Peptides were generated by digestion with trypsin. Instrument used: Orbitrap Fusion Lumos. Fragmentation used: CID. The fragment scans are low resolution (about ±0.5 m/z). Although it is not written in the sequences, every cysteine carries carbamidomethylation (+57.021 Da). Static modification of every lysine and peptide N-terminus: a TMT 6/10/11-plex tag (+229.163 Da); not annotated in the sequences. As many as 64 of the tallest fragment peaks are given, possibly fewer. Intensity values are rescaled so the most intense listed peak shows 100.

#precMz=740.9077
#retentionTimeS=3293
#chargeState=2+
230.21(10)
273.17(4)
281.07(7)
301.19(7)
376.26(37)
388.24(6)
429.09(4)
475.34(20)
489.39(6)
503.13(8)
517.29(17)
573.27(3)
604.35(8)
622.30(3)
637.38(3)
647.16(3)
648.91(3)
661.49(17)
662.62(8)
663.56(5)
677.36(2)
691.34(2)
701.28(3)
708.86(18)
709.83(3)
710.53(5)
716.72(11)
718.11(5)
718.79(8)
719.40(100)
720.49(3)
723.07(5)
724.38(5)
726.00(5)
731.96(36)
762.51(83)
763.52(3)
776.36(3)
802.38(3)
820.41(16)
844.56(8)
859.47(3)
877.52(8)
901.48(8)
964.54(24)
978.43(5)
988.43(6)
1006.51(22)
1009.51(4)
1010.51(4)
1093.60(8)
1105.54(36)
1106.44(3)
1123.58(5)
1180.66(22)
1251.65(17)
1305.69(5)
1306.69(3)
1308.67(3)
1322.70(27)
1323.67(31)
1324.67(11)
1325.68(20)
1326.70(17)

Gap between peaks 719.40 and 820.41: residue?
Between the peaks lies a gap of 101.01, matching threonine (T), for which the residue mass is 101.05.

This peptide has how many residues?
Number of residues: 9.

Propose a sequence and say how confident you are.
#1 ASESDTWVK	99%

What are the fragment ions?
{"376.26": "y1 +K", "475.34": "y2 +V", "661.49": "y3 +W", "762.51": "y4 +T", "877.52": "y5 +D", "964.54": "y6 +S", "1093.60": "y7 +E", "1180.66": "y8 +S", "301.19": "b1 +A", "388.24": "b2 +S", "517.29": "b3 +E", "604.35": "b4 +S", "719.40": "b5 +D", "820.41": "b6 +T", "1006.51": "b7 +W", "1105.54": "b8 +V", "859.47": "y5-H2O", "701.28": "b5-H2O", "802.38": "b6-H2O", "988.43": "b7-H2O", "273.17": "a1", "489.39": "a3", "691.34": "a5", "731.96": "parent-H2O(2+)", "662.62": "y3 M+1", "720.49": "b5 M+1", "763.52": "y4 M+1", "1106.44": "b8 M+1"}

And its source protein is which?
Ubiquitin-associated and SH3 domain-containing protein A (UBASH3A, P57075), residues 339 to 347.